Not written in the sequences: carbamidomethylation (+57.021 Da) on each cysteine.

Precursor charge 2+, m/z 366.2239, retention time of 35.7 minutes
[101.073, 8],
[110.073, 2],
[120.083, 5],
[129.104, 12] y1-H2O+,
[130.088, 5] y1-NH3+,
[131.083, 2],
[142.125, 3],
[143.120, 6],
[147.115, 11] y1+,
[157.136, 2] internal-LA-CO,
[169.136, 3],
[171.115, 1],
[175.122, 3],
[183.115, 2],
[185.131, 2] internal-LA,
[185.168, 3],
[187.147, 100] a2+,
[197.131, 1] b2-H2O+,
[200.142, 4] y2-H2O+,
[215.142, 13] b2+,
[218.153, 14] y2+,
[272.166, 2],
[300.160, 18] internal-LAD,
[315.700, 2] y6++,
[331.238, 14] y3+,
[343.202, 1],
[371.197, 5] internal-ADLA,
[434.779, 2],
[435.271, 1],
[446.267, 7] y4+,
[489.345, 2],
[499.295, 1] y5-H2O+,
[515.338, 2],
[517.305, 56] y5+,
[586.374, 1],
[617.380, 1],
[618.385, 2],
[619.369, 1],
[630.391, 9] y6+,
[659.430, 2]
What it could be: {"TLADLAK": "weak, 50%", "TIADLAK": "weak, 50%"}

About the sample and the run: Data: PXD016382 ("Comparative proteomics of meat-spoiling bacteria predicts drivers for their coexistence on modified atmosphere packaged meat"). Recorded for this sample: material: bacterial cells; medium: meat simulation medium; time: exponential growth phase. enzyme=trypsin. Fragmentation was carried out by HCD, with Q Exactive HF-X as the instrument.